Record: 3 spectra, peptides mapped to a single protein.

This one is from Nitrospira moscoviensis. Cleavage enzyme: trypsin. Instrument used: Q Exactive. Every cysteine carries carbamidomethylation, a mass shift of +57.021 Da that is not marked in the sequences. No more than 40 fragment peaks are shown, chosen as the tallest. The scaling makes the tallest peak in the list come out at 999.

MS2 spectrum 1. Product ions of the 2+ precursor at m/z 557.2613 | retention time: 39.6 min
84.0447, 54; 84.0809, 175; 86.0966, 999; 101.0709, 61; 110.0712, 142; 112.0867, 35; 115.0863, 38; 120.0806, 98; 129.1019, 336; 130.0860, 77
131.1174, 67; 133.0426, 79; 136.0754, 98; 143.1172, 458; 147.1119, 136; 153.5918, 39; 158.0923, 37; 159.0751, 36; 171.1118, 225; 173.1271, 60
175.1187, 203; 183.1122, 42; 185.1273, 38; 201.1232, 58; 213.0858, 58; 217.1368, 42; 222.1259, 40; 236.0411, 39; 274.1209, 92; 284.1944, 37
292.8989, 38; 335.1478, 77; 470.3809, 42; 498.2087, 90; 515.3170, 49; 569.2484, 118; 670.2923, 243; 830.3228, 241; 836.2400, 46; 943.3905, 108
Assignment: GILCTAYCR
Assignment confidence: 0.99
Interpreted peaks:
84.0447, 54 [none]; 84.0809, 175 [none]; 86.0966, 999 [imm. L/I]; 101.0709, 61 [none]; 110.0712, 142 [none]; 112.0867, 35 [imm. R-NH3]; 115.0863, 38 [none]; 120.0806, 98 [none]; 129.1019, 336 [none]; 130.0860, 77 [none]
131.1174, 67 [none]; 133.0426, 79 [imm. C(cam)]; 136.0754, 98 [imm. Y]; 143.1172, 458 [a2]; 147.1119, 136 [none]; 153.5918, 39 [none]; 158.0923, 37 [y1-NH3]; 159.0751, 36 [none]; 171.1118, 225 [b2]; 173.1271, 60 [none]
175.1187, 203 [y1]; 183.1122, 42 [none]; 185.1273, 38 [none]; 201.1232, 58 [none]; 213.0858, 58 [none]; 217.1368, 42 [none]; 222.1259, 40 [none]; 236.0411, 39 [none]; 274.1209, 92 [internal-LC]; 284.1944, 37 [b3]
292.8989, 38 [none]; 335.1478, 77 [y2]; 470.3809, 42 [none]; 498.2087, 90 [y3]; 515.3170, 49 [none]; 569.2484, 118 [y4]; 670.2923, 243 [y5]; 830.3228, 241 [y6]; 836.2400, 46 [none]; 943.3905, 108 [none]

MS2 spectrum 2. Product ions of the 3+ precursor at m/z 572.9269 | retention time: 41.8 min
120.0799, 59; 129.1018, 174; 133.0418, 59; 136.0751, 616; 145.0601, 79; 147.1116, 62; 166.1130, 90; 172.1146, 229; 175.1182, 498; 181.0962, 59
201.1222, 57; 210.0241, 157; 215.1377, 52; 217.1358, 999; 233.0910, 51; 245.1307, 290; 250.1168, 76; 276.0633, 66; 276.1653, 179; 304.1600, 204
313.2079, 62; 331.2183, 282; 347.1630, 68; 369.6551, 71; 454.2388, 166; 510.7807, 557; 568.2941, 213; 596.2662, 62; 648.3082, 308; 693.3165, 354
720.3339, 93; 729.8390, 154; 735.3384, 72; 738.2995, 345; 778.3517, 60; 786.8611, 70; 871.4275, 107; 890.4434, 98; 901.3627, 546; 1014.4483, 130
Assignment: GSNYCDIGIYQDRR
Assignment confidence: 0.99
Interpreted peaks:
120.0799, 59 [none]; 129.1018, 174 [none]; 133.0418, 59 [imm. C(cam)]; 136.0751, 616 [imm. Y]; 145.0601, 79 [b2]; 147.1116, 62 [none]; 166.1130, 90 [y2++]; 172.1146, 229 [none]; 175.1182, 498 [y1]; 181.0962, 59 [none]
201.1222, 57 [none]; 210.0241, 157 [none]; 215.1377, 52 [none]; 217.1358, 999 [none]; 233.0910, 51 [none]; 245.1307, 290 [none]; 250.1168, 76 [none]; 276.0633, 66 [internal-CD]; 276.1653, 179 [none]; 304.1600, 204 [none]
313.2079, 62 [y2-H2O]; 331.2183, 282 [y2]; 347.1630, 68 [none]; 369.6551, 71 [none]; 454.2388, 166 [y7++]; 510.7807, 557 [y8++]; 568.2941, 213 [y9++]; 596.2662, 62 [none]; 648.3082, 308 [y10++]; 693.3165, 354 [none]
720.3339, 93 [y5-NH3]; 729.8390, 154 [y11++]; 735.3384, 72 [none]; 738.2995, 345 [none]; 778.3517, 60 [y12-NH3++]; 786.8611, 70 [y12++]; 871.4275, 107 [none]; 890.4434, 98 [y7-NH3]; 901.3627, 546 [none]; 1014.4483, 130 [none]

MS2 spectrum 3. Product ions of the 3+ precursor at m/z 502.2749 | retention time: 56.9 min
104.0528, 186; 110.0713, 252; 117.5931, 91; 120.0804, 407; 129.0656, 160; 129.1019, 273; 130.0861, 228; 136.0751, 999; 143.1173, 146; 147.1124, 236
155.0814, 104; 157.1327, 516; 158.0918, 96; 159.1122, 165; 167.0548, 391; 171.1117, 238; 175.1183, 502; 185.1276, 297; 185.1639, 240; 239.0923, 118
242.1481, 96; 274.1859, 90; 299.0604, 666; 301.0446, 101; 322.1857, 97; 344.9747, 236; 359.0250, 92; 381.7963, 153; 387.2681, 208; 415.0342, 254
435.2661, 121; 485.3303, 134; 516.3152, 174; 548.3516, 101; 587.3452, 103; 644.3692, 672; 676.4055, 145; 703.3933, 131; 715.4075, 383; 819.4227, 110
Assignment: VAIAGASGYAGAELVR
Assignment confidence: 0.99
Interpreted peaks:
104.0528, 186 [none]; 110.0713, 252 [none]; 117.5931, 91 [none]; 120.0804, 407 [none]; 129.0656, 160 [none]; 129.1019, 273 [none]; 130.0861, 228 [none]; 136.0751, 999 [imm. Y]; 143.1173, 146 [a2]; 147.1124, 236 [none]
155.0814, 104 [none]; 157.1327, 516 [none]; 158.0918, 96 [y1-NH3]; 159.1122, 165 [none]; 167.0548, 391 [none]; 171.1117, 238 [b2]; 175.1183, 502 [y1]; 185.1276, 297 [none]; 185.1639, 240 [none]; 239.0923, 118 [none]
242.1481, 96 [internal-IAG]; 274.1859, 90 [y2]; 299.0604, 666 [none]; 301.0446, 101 [none]; 322.1857, 97 [none]; 344.9747, 236 [none]; 359.0250, 92 [none]; 381.7963, 153 [none]; 387.2681, 208 [y3]; 415.0342, 254 [none]
435.2661, 121 [none]; 485.3303, 134 [none]; 516.3152, 174 [y4]; 548.3516, 101 [none]; 587.3452, 103 [y5]; 644.3692, 672 [y6]; 676.4055, 145 [none]; 703.3933, 131 [none]; 715.4075, 383 [y7]; 819.4227, 110 [none]

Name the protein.
N-acetyl-gamma-glutamyl-phosphate reductase (argC, A0A0K2GB54).

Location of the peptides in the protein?
VAIAGASGYAGAELVR (6-21), GILCTAYCR (245-253), GSNYCDIGIYQDRR (292-305).

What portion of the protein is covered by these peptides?
The peptides cover 39 of the 349 residues, i.e. 11%.